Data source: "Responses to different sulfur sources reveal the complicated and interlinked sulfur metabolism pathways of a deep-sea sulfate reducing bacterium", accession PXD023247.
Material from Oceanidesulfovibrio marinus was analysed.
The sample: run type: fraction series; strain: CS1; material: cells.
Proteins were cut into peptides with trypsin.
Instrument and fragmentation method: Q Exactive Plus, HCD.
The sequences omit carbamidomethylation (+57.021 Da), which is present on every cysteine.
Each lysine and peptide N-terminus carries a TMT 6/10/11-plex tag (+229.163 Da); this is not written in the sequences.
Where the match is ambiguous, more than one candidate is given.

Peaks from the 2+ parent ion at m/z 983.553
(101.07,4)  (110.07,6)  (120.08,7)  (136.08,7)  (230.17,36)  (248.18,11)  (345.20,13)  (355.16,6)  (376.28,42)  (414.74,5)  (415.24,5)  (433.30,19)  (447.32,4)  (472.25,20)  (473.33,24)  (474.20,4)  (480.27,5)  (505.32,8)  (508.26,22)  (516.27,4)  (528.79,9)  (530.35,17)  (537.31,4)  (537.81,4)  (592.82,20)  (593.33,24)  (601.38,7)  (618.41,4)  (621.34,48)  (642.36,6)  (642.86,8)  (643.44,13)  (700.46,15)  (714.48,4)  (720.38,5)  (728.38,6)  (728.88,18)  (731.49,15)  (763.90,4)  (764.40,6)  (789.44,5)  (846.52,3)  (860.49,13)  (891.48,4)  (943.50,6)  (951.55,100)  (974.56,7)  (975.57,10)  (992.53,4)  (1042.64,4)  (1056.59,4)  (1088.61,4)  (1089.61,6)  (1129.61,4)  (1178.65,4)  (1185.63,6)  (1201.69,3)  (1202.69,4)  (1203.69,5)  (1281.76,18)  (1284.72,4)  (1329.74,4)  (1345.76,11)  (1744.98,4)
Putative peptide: DYLPAAM(+15.99)LDLLEK
Probability: 99%
Runners-up: -
Modifications: oxidation on M7; Formula: C84[13C]8H150N16[15N]2O26S; Explained intensity: 49%; Observed mass: 1965.091 Da; Order not shown by the fragments: P4-A5, A6-L8
Marked peaks:
m/z 136.08: imm(Y)
m/z 230.17: whole tag
m/z 345.20: b(1)
m/z 376.28: y(1)
m/z 480.27: a(2)
m/z 505.32: y(2)
m/z 508.26: b(2)
m/z 618.41: y(3)
m/z 621.34: b(3)
m/z 731.49: y(4)
m/z 789.44: b(5)
m/z 846.52: y(5)
m/z 943.50: b(7)-CH4SO
m/z 951.55: prec-CH4SO++
m/z 1042.64: y(7)-CH4SO
m/z 1056.59: b(8)-CH4SO
m/z 1089.61: y(7)-NH3
m/z 1281.76: y(10)-CH4SO
m/z 1345.76: y(10)